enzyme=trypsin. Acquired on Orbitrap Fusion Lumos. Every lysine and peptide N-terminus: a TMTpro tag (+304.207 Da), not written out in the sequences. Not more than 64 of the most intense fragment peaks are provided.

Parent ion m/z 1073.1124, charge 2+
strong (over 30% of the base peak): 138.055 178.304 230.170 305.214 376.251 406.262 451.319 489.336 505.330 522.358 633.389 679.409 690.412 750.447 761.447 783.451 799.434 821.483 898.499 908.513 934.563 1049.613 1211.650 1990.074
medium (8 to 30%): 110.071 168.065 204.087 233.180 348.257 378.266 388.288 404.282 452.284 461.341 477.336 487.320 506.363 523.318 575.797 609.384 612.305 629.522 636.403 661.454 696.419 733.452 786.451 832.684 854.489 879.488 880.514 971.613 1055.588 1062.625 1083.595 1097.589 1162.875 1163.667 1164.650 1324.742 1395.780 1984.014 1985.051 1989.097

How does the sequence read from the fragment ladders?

The precursor ion at m/z 1073.1124 carries charge 2+, so its neutral mass is 2144.210 Da.

Stepping through the y ions from the C-terminus, beginning from water plus a proton (19.018):
y1 451.319: +432.301 = K(+304.21)
y2 522.358: +71.039 = A
y3 609.384: +87.026 = S
y4 696.419: +87.035 = S
y5 783.451: +87.032 = S
y6 854.489: +71.038 = A
y8 1083.595: +229.106 = a gap that could be Q + T
y9 1211.650: +128.055 = Q
y10 1324.742: +113.092 = L/I
y11 1395.780: +71.038 = A
Between the last y ion and the whole peptide (MH+): 749.44 = a gap, left open

b ions: N-terminus first, starting mass one proton (1.007):
b1 376.251: +375.244 = A with the terminal +304.21
b2 489.336: +113.085 = L/I
b3 679.409: +190.073 = W(+3.99)
b4 750.447: +71.038 = A
b5 821.483: +71.036 = A
b6 934.563: +113.080 = L/I
b7 1062.625: +128.062 = Q
b8 1163.667: +101.042 = T

Given the precursor mass, the b ion at 1163.667 and the y ion at 854.489 break bonds that are 128.07 apart: Q

Peptide matched to the spectrum: AIW(+3.99)AALQTQASSSAK, computed mass 2144.209 Da. Caveat: nothing in these steps tells L from I.

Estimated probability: 90%
Annotation: 305.214 (whole tag), 348.257 (a1+), 376.251 (b1+), 451.319 (y1+), 461.341 (a2+), 489.336 (b2+), 505.330 (y2-NH3+), 522.358 (y2+), 609.384 (y3+), 679.409 (b3+), 696.419 (y4+), 750.447 (b4+), 783.451 (y5+), 821.483 (b5+), 854.489 (y6+), 934.563 (b6+), 1062.625 (b7+), 1083.595 (y8+), 1163.667 (b8+), 1211.650 (y9+), 1324.742 (y10+), 1395.780 (y11+)